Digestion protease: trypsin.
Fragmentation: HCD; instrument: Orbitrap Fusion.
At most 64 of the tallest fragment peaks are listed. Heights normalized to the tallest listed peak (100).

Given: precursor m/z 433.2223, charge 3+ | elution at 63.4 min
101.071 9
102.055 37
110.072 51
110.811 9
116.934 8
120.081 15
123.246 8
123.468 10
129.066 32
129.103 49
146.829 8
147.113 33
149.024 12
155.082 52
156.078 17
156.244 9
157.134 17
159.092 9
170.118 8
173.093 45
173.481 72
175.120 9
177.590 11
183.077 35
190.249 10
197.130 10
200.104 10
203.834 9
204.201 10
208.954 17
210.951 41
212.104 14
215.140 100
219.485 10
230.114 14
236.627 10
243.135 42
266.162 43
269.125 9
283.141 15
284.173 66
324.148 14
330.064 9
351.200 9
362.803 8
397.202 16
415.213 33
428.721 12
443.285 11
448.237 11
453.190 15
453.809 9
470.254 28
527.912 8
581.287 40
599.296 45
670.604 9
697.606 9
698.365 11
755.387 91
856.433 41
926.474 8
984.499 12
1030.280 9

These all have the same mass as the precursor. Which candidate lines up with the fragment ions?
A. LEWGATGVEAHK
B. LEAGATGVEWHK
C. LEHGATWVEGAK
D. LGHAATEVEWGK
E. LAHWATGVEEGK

Final answer: B, LEAGATGVEWHK. Matching b and y ions: 3 for A, 10 for B, 2 for C, 1 for D and 1 for E.

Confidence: 0.99
Marked peaks: 101.071 -> internal AG-28, 102.055 -> immonium E, 110.072 -> immonium H, 129.066 -> internal AG, 129.103 -> y1-18, 147.113 -> y1, 155.082 -> internal AT-18, 159.092 -> immonium W, 173.093 -> internal AT, 200.104 -> internal AGA, 212.104 -> internal GAT-18, 215.140 -> a2, 230.114 -> internal GAT, 243.135 -> b2, 266.162 -> y2-18, 284.173 -> y2, 324.148 -> internal WH, 428.721 -> y7^2, 453.190 -> internal EWH, 470.254 -> y3, 581.287 -> y4-18, 599.296 -> y4, 698.365 -> y5, 755.387 -> y6, 856.433 -> y7, 984.499 -> y9